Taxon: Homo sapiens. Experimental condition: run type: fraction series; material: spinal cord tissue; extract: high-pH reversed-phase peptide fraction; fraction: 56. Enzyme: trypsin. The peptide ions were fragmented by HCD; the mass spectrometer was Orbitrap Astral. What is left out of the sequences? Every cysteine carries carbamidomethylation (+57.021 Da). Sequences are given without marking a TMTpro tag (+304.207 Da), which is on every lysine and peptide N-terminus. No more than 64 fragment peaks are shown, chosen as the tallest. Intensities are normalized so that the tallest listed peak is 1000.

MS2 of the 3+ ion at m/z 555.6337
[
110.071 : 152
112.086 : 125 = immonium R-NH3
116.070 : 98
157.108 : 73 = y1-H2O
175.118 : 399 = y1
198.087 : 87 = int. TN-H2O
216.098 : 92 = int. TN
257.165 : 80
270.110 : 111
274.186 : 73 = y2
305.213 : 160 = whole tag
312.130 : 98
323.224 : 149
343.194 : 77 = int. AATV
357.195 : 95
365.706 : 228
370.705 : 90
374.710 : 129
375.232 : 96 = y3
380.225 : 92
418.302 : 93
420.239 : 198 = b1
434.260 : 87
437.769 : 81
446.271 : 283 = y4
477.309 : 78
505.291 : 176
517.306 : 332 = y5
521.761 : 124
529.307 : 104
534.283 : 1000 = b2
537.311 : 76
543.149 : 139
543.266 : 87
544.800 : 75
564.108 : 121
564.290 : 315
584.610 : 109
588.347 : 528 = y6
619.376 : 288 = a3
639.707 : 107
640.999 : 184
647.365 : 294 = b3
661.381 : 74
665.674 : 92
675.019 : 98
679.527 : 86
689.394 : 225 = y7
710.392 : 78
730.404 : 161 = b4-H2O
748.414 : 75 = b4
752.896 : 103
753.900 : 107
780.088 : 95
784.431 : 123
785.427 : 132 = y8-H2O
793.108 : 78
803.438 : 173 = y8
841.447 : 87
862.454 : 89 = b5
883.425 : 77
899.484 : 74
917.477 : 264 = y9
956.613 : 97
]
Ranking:
- DNITNNTAAATVR [99%]
Modifications: only the fixed ones; Elemental formula: C62[13C]7H118N20[15N]2O25; Calculated monoisotopic mass: 1663.8814 Da; Bonds covered: 12 of 12; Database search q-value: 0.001; Source protein: Protein MON2 homolog (MON2, Q7Z3U7); Location: 158-170; Precursor neutral mass: 1663.879 Da